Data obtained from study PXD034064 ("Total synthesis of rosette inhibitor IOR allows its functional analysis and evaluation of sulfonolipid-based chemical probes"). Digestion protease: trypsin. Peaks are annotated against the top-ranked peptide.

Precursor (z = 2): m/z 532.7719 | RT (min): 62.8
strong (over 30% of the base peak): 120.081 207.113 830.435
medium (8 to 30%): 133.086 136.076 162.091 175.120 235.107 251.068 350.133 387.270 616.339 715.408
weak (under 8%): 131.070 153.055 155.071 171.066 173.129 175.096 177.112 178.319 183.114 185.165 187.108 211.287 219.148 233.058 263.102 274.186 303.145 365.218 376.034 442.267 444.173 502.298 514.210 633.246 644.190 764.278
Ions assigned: y1 +R 175.120, y2 +V 274.186, y3 +L 387.270, y4 +D 502.298, y5 +N 616.339, y6 +V 715.408, y7 +D 830.435, b2 +SF 235.107, b3 +D 350.133, a2 207.113, int(FD) 263.102, int(DVND) 444.173, imm F 120.081
Peptide: SFDVNDLVR
Conf.: 99%
Mass error: -0.5 ppm; Intensity explained: 67%; Bond coverage: 7 of 8; Protein: ATPase (GCM10007049_27720, A0A918Q3T5)